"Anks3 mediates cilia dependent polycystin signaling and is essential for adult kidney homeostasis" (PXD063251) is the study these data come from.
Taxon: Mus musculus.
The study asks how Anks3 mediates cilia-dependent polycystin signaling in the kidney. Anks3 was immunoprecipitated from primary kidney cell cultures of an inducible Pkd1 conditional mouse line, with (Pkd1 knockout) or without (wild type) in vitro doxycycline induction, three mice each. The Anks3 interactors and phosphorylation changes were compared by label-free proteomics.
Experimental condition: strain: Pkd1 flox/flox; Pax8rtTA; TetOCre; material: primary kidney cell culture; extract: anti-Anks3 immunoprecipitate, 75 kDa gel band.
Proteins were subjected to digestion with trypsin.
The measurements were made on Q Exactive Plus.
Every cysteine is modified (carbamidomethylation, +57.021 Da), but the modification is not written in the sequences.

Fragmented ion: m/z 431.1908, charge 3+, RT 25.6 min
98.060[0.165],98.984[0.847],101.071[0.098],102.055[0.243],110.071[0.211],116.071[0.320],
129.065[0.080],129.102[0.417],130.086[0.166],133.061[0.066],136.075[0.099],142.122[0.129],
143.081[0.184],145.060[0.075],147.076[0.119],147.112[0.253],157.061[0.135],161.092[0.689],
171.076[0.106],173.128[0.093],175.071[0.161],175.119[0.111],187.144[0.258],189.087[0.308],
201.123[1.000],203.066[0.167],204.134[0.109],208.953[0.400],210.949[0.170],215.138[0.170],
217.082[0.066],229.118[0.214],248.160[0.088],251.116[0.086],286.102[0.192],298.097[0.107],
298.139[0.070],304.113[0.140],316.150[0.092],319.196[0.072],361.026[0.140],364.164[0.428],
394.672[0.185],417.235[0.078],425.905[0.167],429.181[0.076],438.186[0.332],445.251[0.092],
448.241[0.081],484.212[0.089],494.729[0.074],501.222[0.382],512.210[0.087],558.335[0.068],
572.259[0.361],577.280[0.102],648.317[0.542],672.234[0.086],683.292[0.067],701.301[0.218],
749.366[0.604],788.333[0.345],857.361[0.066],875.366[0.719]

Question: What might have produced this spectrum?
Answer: TSDLSSEAHCGK (very strong)

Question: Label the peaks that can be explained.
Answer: 875.366 y8; 161.092 a2; 364.164 y3; 129.102 y1-H2O; 501.222 y4; 572.259 y5; 788.333 y7; 438.186 y8^2+; 189.087 b2; 147.112 y1; 102.055 imm E; 701.301 y6; 110.071 imm H; 286.102 b3-H2O; 394.672 y7^2+; 130.086 y1-NH3; 304.113 b3; 204.134 y2; 171.076 b2-H2O; 316.150 int. SDL; 251.116 y4^2+; 429.181 y8-H2O^2+; 494.729 y9^2+; 298.139 int. SDL-H2O; 683.292 y6-H2O; 857.361 y8-H2O
Probably mixed in: ITAEEATK (2+, m/z 431.73): 215.138 b2; 248.160 y2; 319.196 y3; 448.241 y4; 577.280 y5; 648.317 y6; 749.366 y7